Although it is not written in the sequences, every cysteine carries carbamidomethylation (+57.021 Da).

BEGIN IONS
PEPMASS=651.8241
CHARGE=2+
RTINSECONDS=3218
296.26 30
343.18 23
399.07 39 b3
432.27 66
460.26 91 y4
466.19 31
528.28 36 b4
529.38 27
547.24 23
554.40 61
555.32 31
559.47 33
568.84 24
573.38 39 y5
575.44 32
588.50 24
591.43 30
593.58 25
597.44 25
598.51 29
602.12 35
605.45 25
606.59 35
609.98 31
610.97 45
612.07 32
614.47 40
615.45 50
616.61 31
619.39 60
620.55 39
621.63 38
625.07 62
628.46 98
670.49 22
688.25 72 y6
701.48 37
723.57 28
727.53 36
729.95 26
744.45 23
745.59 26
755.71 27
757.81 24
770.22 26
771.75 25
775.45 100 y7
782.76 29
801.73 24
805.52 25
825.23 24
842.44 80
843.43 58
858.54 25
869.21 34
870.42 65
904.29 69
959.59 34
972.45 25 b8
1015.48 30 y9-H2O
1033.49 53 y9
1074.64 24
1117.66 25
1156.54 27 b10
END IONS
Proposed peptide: (fo)-LQEESDLELAK [0.90]
Theoretical neutral mass: 1301.6351 Da | Precursor mass error: -1.1 ppm | Explained intensity: 21% | Bond coverage: 8 of 10 | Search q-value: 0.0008

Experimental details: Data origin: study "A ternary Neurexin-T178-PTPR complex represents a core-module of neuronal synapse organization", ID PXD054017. Organisms in this study: Mus musculus and Rattus norvegicus. Conditions of this sample: material: brain membrane fraction; treatment: affinity purification with anti-GBRG2; method: Orbitrap Elite, CID top10. Proteolysis: trypsin. Fragment m/z values are accurate only to about 0.5.